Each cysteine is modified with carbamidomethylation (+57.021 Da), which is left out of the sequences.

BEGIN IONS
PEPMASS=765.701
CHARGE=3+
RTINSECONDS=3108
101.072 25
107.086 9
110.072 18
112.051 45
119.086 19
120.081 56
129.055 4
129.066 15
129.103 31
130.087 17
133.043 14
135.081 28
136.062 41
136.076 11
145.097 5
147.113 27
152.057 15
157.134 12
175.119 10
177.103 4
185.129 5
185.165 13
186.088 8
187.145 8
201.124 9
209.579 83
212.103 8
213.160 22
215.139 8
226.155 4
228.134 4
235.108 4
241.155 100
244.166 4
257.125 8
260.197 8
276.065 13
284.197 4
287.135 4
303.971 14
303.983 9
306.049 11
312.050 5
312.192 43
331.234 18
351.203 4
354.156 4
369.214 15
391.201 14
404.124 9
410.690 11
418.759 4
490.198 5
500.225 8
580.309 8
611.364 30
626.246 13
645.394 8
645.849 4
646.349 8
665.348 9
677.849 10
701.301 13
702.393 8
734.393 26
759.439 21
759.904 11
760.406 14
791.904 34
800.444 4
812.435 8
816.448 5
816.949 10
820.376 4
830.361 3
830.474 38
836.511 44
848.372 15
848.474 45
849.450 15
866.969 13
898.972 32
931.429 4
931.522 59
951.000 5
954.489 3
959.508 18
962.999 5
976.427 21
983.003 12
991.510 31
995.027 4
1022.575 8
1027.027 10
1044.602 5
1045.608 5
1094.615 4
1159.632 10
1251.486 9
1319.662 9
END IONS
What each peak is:
147.11 y1
260.20 y2
331.23 y3
645.39 y6
759.44 y7
830.47 y8
931.52 y9
1044.60 y10
1159.63 y11
1319.66 y12
235.11 b2
500.23 b4
701.30 b7
848.37 b8
976.43 b9
1251.49 b11
626.25 b11(2+)
129.10 y1-18
130.09 y1-17
354.16 b3-18
830.36 b8-18
820.38 a8
287.14 TAN internal
404.12 QCD internal
490.20 CDLT internal
101.07 imm(Q)
110.07 imm(H)
120.08 imm(F)
133.04 imm(C(cam))
1045.61 y10 iso1
Candidate: FSHQGSGFQCDLTANNSIALK [99%]
Chemical formula: C98H151N29O33S
Matched intensity: 31%
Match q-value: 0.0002
Protein match: Poly(A) RNA polymerase, mitochondrial (Mtpap, Q9D0D3)
Position in protein: 318-338
Precursor neutral mass: 2294.081 Da

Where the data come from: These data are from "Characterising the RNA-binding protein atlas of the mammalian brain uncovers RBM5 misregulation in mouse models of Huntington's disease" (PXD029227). The material is from Mus musculus. Conditions of this sample: material: brain hemisphere dissociated cells; genotype: wild type (R6/2 littermate); treatment: UV cross-linked (254 nm); extract: oligo(dT) pull-down of RNA-bound peptides; method: Q Exactive HF, C18 nanoLC, DDA. Proteolysis: trypsin. Fragmentation was done with HCD.